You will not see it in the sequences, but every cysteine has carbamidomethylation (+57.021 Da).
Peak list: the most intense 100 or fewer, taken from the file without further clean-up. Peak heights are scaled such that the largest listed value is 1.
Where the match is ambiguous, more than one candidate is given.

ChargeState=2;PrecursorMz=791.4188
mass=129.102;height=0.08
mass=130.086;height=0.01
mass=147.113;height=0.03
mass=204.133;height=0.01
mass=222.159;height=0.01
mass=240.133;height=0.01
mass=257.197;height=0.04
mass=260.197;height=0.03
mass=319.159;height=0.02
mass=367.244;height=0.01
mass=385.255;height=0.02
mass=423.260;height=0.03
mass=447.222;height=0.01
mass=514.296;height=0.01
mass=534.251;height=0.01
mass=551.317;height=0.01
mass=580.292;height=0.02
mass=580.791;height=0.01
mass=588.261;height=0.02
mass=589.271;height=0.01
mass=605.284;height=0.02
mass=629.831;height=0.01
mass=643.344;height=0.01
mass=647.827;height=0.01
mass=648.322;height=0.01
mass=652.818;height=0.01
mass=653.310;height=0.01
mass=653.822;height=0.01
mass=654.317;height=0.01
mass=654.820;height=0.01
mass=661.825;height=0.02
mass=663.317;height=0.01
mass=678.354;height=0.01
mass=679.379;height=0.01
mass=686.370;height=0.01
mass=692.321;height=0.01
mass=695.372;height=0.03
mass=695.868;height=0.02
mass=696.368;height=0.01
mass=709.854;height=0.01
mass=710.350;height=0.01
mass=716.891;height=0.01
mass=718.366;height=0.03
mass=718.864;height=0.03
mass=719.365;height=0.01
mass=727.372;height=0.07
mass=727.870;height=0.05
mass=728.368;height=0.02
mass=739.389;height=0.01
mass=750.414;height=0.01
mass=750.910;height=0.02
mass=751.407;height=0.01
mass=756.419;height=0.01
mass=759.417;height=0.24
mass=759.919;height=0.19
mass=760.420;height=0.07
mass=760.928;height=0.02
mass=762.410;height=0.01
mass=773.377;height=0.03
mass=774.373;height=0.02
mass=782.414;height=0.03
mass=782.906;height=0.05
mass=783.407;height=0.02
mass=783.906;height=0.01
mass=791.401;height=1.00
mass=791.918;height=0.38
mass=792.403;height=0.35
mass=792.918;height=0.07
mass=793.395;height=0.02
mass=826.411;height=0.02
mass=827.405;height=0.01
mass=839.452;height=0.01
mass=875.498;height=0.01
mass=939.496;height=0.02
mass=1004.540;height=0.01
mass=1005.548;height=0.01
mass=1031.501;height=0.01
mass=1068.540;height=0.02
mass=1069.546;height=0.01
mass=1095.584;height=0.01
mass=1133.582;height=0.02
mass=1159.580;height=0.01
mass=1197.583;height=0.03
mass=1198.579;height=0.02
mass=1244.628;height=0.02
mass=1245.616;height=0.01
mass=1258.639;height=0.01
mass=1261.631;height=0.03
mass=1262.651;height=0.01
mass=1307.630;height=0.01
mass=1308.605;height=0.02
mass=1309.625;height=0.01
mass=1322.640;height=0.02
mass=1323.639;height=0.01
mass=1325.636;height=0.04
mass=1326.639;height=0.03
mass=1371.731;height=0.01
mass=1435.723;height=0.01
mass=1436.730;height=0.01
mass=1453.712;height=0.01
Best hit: KKQEELM[+15.9949]QQYLK
Certainty: 99%
PTMs: oxidation on M7 | Chemical formula: C69H116N18O22S | Precursor error: -0.1 ppm | Share of listed intensity explained: 44% | Backbone bonds with an ion: 11 of 11 | Measured neutral mass: 1580.823 Da | Order not fixed by the main ion series: none
Peak annotations:
m/z 147.113: y1
m/z 260.197: y2
m/z 423.260: y3
m/z 551.317: y4
m/z 679.379: y5
m/z 826.411: y6
m/z 939.496: y7
m/z 1068.540: y8
m/z 1197.583: y9
m/z 1325.636: y10
m/z 663.317: y10 2+
m/z 727.372: y11 2+
m/z 257.197: b2
m/z 385.255: b3
m/z 514.296: b4
m/z 643.344: b5
m/z 756.419: b6
m/z 1159.580: b9
m/z 580.292: b9 2+
m/z 1322.640: b10
m/z 661.825: b10 2+
m/z 1435.723: b11
m/z 718.366: b11 2+
m/z 129.102: y1-H2O
m/z 130.086: y1-NH3
m/z 762.410: y6-CH4SO
m/z 875.498: y7-CH4SO
m/z 1004.540: y8-CH4SO
m/z 1133.582: y9-CH4SO
m/z 1307.630: y10-H2O
m/z 1308.605: y10-NH3
m/z 695.372: y11-CH4SO 2+
m/z 367.244: b3-H2O
m/z 1095.584: b9-CH4SO
m/z 1258.639: b10-CH4SO
m/z 652.818: b10-H2O 2+
m/z 653.310: b10-NH3 2+
m/z 1371.731: b11-CH4SO
m/z 709.854: b11-NH3 2+
m/z 759.417: p-CH4SO 2+
m/z 782.414: p-H2O 2+
m/z 782.906: p-NH3 2+
m/z 580.791: b9 2+ M+1
m/z 695.868: y11-CH4SO 2+ M+1
m/z 696.368: y11-CH4SO 2+ M+2
m/z 710.350: b11-NH3 2+ M+1
m/z 718.864: b11 2+ M+1
m/z 719.365: b11 2+ M+2
m/z 727.870: y11 2+ M+1
m/z 728.368: y11 2+ M+2
m/z 759.919: p-CH4SO 2+ M+1
m/z 760.420: p-CH4SO 2+ M+2
m/z 760.928: p-CH4SO 2+ M+3
m/z 783.407: p-NH3 2+ M+1
m/z 783.906: p-NH3 2+ M+2
m/z 1005.548: y8-CH4SO M+1
m/z 1069.546: y8 M+1
m/z 1198.579: y9 M+1
m/z 1323.639: b10 M+1
m/z 1326.639: y10 M+1
m/z 1436.730: b11 M+1

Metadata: Taxonomy: Homo sapiens. Proteins were digested with trypsin. Acquired with HCD fragmentation.